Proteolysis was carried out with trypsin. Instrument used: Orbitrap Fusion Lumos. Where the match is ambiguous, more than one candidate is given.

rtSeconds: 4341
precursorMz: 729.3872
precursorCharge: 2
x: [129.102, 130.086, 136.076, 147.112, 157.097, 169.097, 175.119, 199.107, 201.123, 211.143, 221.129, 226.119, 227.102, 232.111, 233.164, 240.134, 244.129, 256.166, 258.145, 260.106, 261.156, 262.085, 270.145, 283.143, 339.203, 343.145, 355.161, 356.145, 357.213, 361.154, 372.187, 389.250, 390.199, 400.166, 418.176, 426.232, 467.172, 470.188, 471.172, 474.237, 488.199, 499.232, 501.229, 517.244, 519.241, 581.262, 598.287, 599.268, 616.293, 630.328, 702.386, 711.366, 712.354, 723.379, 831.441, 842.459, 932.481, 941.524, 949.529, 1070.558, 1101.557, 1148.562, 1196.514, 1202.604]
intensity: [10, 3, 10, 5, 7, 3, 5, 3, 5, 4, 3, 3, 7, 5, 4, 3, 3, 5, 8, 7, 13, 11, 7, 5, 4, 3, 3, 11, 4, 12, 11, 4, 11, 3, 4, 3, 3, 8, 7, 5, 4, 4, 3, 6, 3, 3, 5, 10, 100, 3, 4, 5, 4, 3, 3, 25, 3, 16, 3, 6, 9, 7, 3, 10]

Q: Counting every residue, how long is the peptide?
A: It has 13 residues.

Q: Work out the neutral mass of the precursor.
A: That works out to 1456.760 Da: (m/z − 1.00728) × 2.

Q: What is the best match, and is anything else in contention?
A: VGVTC(+57.02)VILPEENK
Est. probability: 99%

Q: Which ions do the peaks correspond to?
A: 129.102 [a2], 130.086 [y1-NH3], 147.112 [y1], 157.097 [b2], 199.107 [int. PE-CO], 201.123 [int. VT], 211.143 [int. LP], 227.102 [int. PE], 232.111 [int. C(+57.02)V-CO], 240.134 [int. GVT-H2O], 244.129 [y2-NH3], 256.166 [b3], 258.145 [int. GVT], 260.106 [int. C(+57.02)V], 261.156 [y2], 262.085 [int. TC(+57.02)], 339.203 [b4-H2O], 343.145 [int. VTC(+57.02)-H2O], 356.145 [int. PEE], 357.213 [b4], 361.154 [int. VTC(+57.02)], 372.187 [y3-H2O], 390.199 [y3], 418.176 [int. GVTC(+57.02)], 470.188 [int. PEEN], 474.237 [int. TC(+57.02)VI], 499.232 [b5-H2O], 501.229 [y4-H2O], 517.244 [b5], 519.241 [y4], 598.287 [y5-H2O], 599.268 [y5-NH3], 616.293 [y5], 711.366 [y6-H2O], 712.354 [y6-NH3], 842.459 [y7], 941.524 [y8], 1101.557 [y9], 1202.604 [y10]